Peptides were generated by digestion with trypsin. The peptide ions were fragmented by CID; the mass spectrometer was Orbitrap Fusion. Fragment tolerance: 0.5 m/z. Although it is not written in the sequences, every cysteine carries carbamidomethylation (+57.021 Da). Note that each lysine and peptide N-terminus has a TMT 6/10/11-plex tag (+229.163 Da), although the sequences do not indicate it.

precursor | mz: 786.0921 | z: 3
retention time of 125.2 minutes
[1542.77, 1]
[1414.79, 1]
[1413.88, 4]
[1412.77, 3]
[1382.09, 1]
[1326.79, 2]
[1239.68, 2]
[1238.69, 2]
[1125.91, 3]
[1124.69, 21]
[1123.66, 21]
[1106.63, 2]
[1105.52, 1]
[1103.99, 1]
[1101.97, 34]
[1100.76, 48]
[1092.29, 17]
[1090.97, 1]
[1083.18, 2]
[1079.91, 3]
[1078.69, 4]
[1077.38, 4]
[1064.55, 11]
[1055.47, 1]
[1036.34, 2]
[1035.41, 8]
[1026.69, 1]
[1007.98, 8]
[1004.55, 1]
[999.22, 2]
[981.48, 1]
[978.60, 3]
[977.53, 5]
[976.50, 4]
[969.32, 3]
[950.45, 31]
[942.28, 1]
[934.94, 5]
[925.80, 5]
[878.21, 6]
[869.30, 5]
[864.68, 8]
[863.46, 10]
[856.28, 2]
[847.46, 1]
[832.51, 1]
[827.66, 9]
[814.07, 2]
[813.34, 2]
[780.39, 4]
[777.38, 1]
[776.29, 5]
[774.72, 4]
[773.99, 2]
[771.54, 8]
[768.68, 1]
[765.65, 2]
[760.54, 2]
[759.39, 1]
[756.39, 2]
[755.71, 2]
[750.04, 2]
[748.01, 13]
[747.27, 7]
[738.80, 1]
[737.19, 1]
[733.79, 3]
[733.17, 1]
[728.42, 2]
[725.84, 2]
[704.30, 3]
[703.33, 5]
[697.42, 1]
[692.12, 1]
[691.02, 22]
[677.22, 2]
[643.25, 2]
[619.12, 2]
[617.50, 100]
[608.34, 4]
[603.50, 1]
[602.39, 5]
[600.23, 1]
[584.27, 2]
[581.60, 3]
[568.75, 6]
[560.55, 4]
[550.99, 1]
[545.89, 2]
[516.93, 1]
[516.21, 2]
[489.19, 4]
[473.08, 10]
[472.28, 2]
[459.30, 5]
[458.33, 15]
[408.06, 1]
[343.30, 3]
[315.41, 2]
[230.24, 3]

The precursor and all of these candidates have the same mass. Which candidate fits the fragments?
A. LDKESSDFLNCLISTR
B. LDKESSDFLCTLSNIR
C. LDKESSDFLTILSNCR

B fits best. Match counts for b and y ions: 17 for A, 24 for B and 17 for C.

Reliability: high
Assignments:
b1 343.30
b2 458.33
b2 isotope 459.30
b4²⁺ 473.08
y5 602.39
y5 isotope 603.50
b7²⁺ 617.50
b8²⁺ 691.02
y6 703.33
y13²⁺ 771.54
b10²⁺ 827.66
y7 863.46
b11²⁺ 878.21
y14²⁺ 950.45
y8 976.50
b6-H2O 1100.76
y9 1123.66
y12 1412.77